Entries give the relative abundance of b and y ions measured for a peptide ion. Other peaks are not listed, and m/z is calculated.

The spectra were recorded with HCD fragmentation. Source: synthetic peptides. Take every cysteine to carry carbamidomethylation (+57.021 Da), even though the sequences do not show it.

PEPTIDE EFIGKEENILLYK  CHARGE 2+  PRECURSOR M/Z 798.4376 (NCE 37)
147.11:64.0 = y1;
277.12:91.0 = b2;
310.18:100.0 = y2;
390.20:4.0 = b3;
423.26:36.0 = y3;
447.22:3.0 = b4;
474.23:4.0 = b8++;
530.77:2.0 = b9++;
536.34:25.0 = y4;
575.32:9.0 = b5;
603.84:8.0 = y10++;
649.43:7.0 = y5;
660.38:3.0 = y11++;
704.36:6.0 = b6;
763.47:11.0 = y6;
833.40:6.0 = b7;
892.51:13.0 = y7;
947.45:33.0 = b8;
1021.56:22.0 = y8;
1060.53:23.0 = b9;
1149.65:6.0 = y9;
1173.61:7.0 = b10;
1206.67:25.0 = y10;
1286.70:2.0 = b11;
1319.76:4.0 = y11

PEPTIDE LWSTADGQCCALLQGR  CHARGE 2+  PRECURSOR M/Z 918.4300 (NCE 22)
232.14:83.3 = y2;
300.17:50.0 = b2;
360.20:83.3 = y3;
473.28:66.7 = y4;
559.29:16.7 = b5;
586.37:33.3 = y5;
674.31:33.3 = b6;
725.33:16.7 = y13++;
768.85:100.0 = y14++;
817.43:33.3 = y7;
861.89:16.7 = y15++;
977.47:50.0 = y8;
1162.55:66.7 = y10;
1277.57:66.7 = y11;
1348.61:16.7 = y12;
1363.58:16.7 = b12;
1536.69:33.3 = y14

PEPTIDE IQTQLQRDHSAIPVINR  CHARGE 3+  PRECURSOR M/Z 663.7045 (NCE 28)
175.12:9.7 = y1;
242.15:29.0 = b2;
299.69:12.9 = y5++;
343.20:3.2 = b3;
503.79:3.2 = y9++;
560.80:16.1 = b9++;
561.31:6.5 = y10++;
598.37:96.8 = y5;
604.31:25.8 = b10++;
639.36:6.5 = y11++;
639.83:54.8 = b11++;
696.37:45.2 = b12++;
703.39:9.7 = y12++;
711.45:12.9 = y6;
759.93:16.1 = y13++;
782.49:12.9 = y7;
823.96:12.9 = y14++;
869.52:16.1 = y8;
874.48:100.0 = y15++;
938.51:12.9 = y16++;
983.53:6.5 = b8;
1006.58:3.2 = y9

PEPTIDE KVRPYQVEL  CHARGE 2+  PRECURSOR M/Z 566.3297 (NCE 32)
132.10:27.0 = y1;
261.14:8.0 = y2;
322.70:6.0 = b5++;
360.21:4.0 = y3;
384.27:24.0 = b3;
386.73:74.0 = b6++;
436.26:60.0 = b7++;
500.78:53.0 = b8++;
644.39:19.0 = b5;
748.39:2.0 = y6;
772.45:100.0 = b6;
871.51:65.0 = b7;
904.49:15.0 = y7;
1000.56:34.0 = b8;
1003.56:12.0 = y8

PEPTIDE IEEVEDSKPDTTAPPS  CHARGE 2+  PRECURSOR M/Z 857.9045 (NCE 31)
203.10:24.0 = y2;
243.13:9.0 = b2;
300.16:100.0 = y3;
371.19:2.0 = y4;
372.18:9.0 = b3;
471.24:3.0 = b4;
600.29:2.0 = b5;
715.31:3.0 = b6;
785.37:1.0 = y8;
802.35:2.0 = b7;
930.44:2.0 = b8;
1000.49:1.0 = y10;
1115.52:1.0 = y11;
1244.56:2.0 = y12;
1343.63:1.0 = y13;
1344.62:1.0 = b12;
1415.65:8.0 = b13

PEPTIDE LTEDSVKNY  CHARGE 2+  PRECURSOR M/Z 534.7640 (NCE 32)
182.08:28.0 = y1;
215.14:86.0 = b2;
296.12:25.0 = y2;
344.18:2.0 = b3;
424.22:100.0 = y3;
427.70:1.0 = y7++;
444.23:1.0 = b8++;
459.21:6.0 = b4;
478.22:4.0 = y8++;
523.29:16.0 = y4;
546.24:5.0 = b5;
610.32:26.0 = y5;
645.31:4.0 = b6;
725.35:45.0 = y6;
773.40:2.0 = b7;
854.39:58.0 = y7;
887.45:8.0 = b8;
955.44:45.0 = y8

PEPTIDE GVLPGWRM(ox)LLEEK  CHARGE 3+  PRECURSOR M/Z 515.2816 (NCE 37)
147.11:100.0 = y1;
157.10:92.9 = b2;
270.18:14.3 = b3;
276.16:69.6 = y2;
405.20:23.2 = y3;
518.28:14.3 = y4;
560.79:7.1 = y8++;
589.31:41.1 = y9++;
631.37:5.4 = y5;
637.83:91.1 = y10++;
694.37:19.6 = y11++;
1177.60:7.1 = y9

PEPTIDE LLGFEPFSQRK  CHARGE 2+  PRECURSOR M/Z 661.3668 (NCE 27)
227.18:22.7 = b2;
284.20:13.6 = b3;
381.72:13.6 = y6++;
431.27:4.5 = y3;
518.30:4.5 = y4;
519.77:9.1 = y8++;
548.28:68.2 = y9++;
560.31:13.6 = b5;
604.82:31.8 = y10++;
762.43:100.0 = y6;
891.47:27.3 = y7;
1038.54:4.5 = y8;
1095.56:54.5 = y9

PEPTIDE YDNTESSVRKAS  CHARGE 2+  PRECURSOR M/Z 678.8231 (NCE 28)
177.09:3.0 = y2;
279.10:21.0 = b2;
305.18:7.0 = y3;
393.14:14.0 = b3;
432.23:1.0 = y8++;
461.28:13.0 = y4;
482.76:6.0 = y9++;
494.19:11.0 = b4;
526.74:1.0 = b9++;
539.78:100.0 = y10++;
560.35:6.0 = y5;
590.78:16.0 = b10++;
597.29:33.0 = y11++;
623.23:8.0 = b5;
626.30:83.0 = b11++;
647.38:16.0 = y6;
710.26:2.0 = b6;
734.42:47.0 = y7;
863.46:25.0 = y8;
964.51:13.0 = y9;
1052.46:4.0 = b9;
1078.55:9.0 = y10;
1180.56:2.0 = b10;
1193.58:4.0 = y11

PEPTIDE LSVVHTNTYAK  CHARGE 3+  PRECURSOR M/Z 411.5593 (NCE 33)
147.11:45.0 = y1;
201.12:17.0 = b2;
218.15:37.0 = y2;
381.21:13.0 = y3;
417.71:100.0 = y7++;
467.24:35.0 = y8++;
482.26:8.0 = y4;
516.78:7.0 = y9++;
560.29:29.0 = y10++;
596.30:20.0 = y5;
697.35:70.0 = y6;
834.41:57.0 = y7;
933.48:23.0 = y8

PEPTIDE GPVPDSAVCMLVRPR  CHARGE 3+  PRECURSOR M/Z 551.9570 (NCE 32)
155.08:27.0 = b2;
175.12:2.0 = y1;
254.15:5.0 = b3;
272.17:2.0 = y2;
466.25:2.0 = y7++;
515.79:2.0 = y8++;
594.82:31.0 = y10++;
652.33:13.0 = y11++;
691.85:1.0 = b13++;
700.86:100.0 = y12++;
750.39:8.0 = y13++;
931.50:2.0 = y7

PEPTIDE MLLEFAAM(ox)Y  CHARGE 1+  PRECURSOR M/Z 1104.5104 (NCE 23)
329.12:8.0 = y2;
400.15:6.0 = y3;
471.19:10.0 = y4;
487.26:5.0 = b4;
618.26:22.0 = y5;
634.33:12.0 = b5;
705.36:32.0 = b6;
747.30:6.0 = y6;
776.40:47.0 = b7;
860.39:9.0 = y7;
923.44:100.0 = b8

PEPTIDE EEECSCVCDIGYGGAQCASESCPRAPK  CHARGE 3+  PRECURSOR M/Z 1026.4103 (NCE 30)
244.17:14.0 = y2;
259.09:26.0 = b2;
315.20:5.0 = y3;
364.70:2.0 = y6++;
388.14:14.0 = b3;
408.21:3.0 = y7++;
471.30:3.0 = y4;
472.73:5.0 = y8++;
516.25:11.0 = y9++;
548.17:7.0 = b4;
551.77:9.0 = y10++;
568.36:40.0 = y5;
631.78:14.0 = y11++;
635.20:4.0 = b5;
695.81:9.0 = y12++;
728.39:13.0 = y6;
731.33:5.0 = y13++;
759.84:11.0 = y14++;
788.35:45.0 = y15++;
795.23:4.0 = b6;
815.42:27.0 = y7;
869.89:19.0 = y16++;
894.30:6.0 = b7;
898.40:100.0 = y17++;
944.46:12.0 = y8;
954.94:33.0 = y18++;
1012.45:27.0 = y19++;
1031.49:26.0 = y9;
1092.47:67.0 = y20++;
1102.53:16.0 = y10;
1142.00:24.0 = y21++;
1222.02:16.0 = y22++;
1262.56:17.0 = y11;
1265.53:22.0 = y23++;
1345.55:8.0 = y24++;
1390.62:8.0 = y12;
1410.07:3.0 = y25++;
1518.68:3.0 = y14;
1575.70:9.0 = y15;
1795.79:2.0 = y17

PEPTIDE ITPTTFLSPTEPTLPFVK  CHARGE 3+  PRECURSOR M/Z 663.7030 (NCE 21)
147.11:4.0 = y1;
215.14:39.0 = b2;
401.25:81.0 = y7++;
490.30:13.0 = y4;
514.29:5.0 = b5;
564.82:87.0 = y10++;
608.33:37.0 = y11++;
661.36:11.0 = b6;
704.43:6.0 = y6;
738.41:4.0 = y13++;
774.44:19.0 = b7;
801.49:100.0 = y7;
861.47:14.0 = b8;
887.98:58.0 = y16++;
930.53:9.0 = y8;
1031.58:6.0 = y9;
1059.57:5.0 = b10;
1128.63:14.0 = y10;
1188.61:8.0 = b11;
1215.66:4.0 = y11